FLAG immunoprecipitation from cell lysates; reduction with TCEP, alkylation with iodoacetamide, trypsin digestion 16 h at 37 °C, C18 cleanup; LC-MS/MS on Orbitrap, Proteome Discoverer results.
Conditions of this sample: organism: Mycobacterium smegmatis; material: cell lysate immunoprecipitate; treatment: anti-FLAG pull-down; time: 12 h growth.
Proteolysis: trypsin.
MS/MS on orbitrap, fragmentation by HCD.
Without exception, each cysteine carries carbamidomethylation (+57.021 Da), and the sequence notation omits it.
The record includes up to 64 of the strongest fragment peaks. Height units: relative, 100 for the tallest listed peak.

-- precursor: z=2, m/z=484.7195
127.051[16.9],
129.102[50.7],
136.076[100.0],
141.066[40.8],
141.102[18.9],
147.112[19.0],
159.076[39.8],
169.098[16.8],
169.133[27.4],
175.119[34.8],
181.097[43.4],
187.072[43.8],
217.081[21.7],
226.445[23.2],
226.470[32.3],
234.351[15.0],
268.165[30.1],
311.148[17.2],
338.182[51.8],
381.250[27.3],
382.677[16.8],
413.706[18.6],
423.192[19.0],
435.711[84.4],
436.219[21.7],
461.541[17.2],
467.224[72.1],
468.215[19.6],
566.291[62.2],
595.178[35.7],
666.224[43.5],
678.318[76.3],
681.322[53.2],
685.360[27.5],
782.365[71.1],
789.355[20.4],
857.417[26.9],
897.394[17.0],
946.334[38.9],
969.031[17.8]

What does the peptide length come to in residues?
It contains 8 residues.

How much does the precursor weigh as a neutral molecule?
Take the m/z, subtract 1.00728, multiply what remains by 2, and you get 967.424 Da.

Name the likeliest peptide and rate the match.
ADTDVEYR
Chance of being right: 99%

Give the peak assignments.
136.076 is Imm-Y, 467.224 is y_3, 782.365 is y_6, 566.291 is y_4, 681.322 is y_5, 338.182 is y_2, 187.072 is b_2, 159.076 is a_2, 175.119 is y_1, 897.394 is y_7, 382.677 is y_6-H2O++

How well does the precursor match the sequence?
The theoretical m/z is 484.7196, which gives an error of -0.3 ppm.